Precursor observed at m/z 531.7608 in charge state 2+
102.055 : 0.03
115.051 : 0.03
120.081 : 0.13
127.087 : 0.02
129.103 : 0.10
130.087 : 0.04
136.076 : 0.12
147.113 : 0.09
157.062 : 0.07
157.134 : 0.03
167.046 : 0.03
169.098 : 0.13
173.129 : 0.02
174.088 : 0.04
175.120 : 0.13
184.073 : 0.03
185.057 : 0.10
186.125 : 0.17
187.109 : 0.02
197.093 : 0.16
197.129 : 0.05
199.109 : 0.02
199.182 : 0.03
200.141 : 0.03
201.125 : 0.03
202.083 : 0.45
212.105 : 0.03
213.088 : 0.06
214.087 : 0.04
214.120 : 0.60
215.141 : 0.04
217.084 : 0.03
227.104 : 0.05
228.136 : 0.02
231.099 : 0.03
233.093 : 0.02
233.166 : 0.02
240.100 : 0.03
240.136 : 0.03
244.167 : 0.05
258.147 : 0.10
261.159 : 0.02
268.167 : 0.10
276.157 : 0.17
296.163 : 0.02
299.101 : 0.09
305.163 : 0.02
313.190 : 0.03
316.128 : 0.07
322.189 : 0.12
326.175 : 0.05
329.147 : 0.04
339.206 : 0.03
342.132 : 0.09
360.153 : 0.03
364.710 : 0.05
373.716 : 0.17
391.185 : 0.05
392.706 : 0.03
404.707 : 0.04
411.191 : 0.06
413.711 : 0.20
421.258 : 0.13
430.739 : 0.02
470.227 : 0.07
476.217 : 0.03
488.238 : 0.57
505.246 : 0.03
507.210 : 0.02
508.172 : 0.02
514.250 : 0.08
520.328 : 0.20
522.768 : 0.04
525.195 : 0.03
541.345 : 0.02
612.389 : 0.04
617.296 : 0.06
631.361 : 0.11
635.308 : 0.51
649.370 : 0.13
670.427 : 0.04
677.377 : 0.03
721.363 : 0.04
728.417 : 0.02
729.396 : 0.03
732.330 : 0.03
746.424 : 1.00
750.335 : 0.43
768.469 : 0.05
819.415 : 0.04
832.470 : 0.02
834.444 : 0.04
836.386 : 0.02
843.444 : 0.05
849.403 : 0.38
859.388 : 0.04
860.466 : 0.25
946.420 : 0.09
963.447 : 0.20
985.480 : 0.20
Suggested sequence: VNVDFPDEK 99%
Calculated mass: 1061.5029 Da | Mass error: +3.9 ppm | Explained intensity: 43% | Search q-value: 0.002 | Neutral mass: 1061.507 Da | Specificity: one end was not made by the enzyme | Stretches of unproven order: none
Explained peaks: 214.12 b2, 488.24 y4, 635.31 y5, 750.34 y6, 849.40 y7, 963.45 y8, 186.13 a2, 276.16 y2, 197.09 b2-NH3, 120.08 immonium F, 258.15 y2-H2O, 129.10 y1-H2O, 147.11 y1, 946.42 y8-NH3, 342.13 PDE internal, 470.23 y4-H2O, 617.30 y5-H2O, 411.19 b4-NH3, 391.19 y3, 329.15 NVD internal, 130.09 y1-NH3, 313.19 b3, 102.06 immonium E, 476.22 NVDF internal, 732.33 y6-H2O, 296.16 b3-NH3

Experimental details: Cleavage enzyme: trypsin. Which instrument? Orbitrap Fusion Lumos.